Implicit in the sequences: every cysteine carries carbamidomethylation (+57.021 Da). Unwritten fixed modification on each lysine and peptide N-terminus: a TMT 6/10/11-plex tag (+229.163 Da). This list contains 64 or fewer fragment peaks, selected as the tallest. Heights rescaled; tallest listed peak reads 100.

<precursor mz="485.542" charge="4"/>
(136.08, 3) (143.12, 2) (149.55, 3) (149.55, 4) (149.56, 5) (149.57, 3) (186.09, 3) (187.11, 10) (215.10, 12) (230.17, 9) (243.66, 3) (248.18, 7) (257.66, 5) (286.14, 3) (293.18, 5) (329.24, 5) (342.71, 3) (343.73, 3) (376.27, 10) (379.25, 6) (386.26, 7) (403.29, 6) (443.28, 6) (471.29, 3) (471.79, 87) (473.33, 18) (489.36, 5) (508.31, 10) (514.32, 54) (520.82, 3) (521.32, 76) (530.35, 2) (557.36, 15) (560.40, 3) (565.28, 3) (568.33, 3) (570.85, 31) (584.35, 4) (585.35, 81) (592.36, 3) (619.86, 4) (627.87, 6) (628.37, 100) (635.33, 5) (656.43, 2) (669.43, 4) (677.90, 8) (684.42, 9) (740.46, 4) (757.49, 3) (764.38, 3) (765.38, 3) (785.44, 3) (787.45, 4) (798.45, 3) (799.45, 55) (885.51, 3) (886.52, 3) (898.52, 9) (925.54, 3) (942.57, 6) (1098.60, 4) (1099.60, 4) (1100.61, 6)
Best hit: VGQAVDVVGQAGRPK (confidence 99%)
Modified residues: only the fixed ones
Elemental formula: C79[13C]8H149N23[15N]2O24
Intensity explained: 83%
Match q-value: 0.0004
Species: Chaetomium thermophilum
Fragment annotation: 628.37 [y10^2]; 471.79 [y7^2]; 585.35 [b4]; 521.32 [y8^2]; 799.45 [b6]; 514.32 [b3]; 570.85 [y9^2]; 473.33 [y2]; 557.36 [a4]; 215.10 [internal-VD]; 187.11 [internal-VD-CO]; 376.27 [y1]; 684.42 [b5]; 898.52 [b7]; 230.17 [intact tag]; 677.90 [y11^2]; 386.26 [b2]; 942.57 [y7]; 443.28 [y6^2]; 379.25 [y5^2]; 329.24 [b1]; 740.46 [y5-NH3]; 669.43 [y4-NH3]; 619.86 [y10-NH3^2]; 343.73 [y4^2]; 568.33 [b4-NH3]; 186.09 [internal-GQ]; 925.54 [y7-NH3]; 286.14 [internal-AVD]; 757.49 [y5]; 656.43 [a5]

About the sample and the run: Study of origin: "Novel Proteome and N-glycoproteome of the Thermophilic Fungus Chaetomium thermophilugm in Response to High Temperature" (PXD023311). This one is from Thermochaetoides thermophila. Experimental condition: strain: CGMCC 3.17990; material: mycelium; medium: CCM medium; time: 3 days growth; temperature: 30, 50 and 55 °C mixed in one TMT set; fraction: 2. Protease: trypsin. Fragmentation was carried out by HCD, with Q Exactive Plus as the instrument.